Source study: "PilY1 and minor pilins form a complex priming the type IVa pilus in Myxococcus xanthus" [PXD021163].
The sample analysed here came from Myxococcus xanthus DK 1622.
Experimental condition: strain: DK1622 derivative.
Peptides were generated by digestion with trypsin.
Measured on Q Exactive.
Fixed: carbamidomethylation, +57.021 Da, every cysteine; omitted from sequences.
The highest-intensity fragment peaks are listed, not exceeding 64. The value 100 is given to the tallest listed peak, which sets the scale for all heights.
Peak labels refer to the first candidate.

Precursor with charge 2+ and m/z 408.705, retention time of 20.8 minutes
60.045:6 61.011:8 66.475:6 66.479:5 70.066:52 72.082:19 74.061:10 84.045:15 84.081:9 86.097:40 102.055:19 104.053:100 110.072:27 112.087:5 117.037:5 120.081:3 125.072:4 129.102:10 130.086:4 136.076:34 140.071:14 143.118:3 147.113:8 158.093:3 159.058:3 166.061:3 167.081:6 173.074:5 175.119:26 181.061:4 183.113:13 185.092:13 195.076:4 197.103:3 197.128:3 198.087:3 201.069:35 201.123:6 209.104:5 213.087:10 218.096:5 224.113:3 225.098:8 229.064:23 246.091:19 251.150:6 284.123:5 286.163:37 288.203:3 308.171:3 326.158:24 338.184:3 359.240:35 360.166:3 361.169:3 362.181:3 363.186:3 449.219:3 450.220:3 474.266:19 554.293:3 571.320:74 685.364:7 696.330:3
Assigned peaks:
175.119  y1+
288.203  y2+
359.240  y3+
474.266  y4+
571.320  y5+
286.163  y5++
685.364  y6+
246.091  b2+
158.093  y1-NH3+
554.293  y5-NH3+
229.064  b2-NH3+
218.096  a2+
185.092  PD-CO internal
213.087  PD internal
284.123  PDA internal
70.066  imm. P
86.097  imm. L/I
104.053  imm. M
112.087  imm. R-NH3
Match: MNPDALR, probability 0.99
Mods: none; Elemental formula: C33H57N11O11S; Calculated mass: 815.3960 Da; Matched intensity: 56%; Bond coverage: 6 of 6; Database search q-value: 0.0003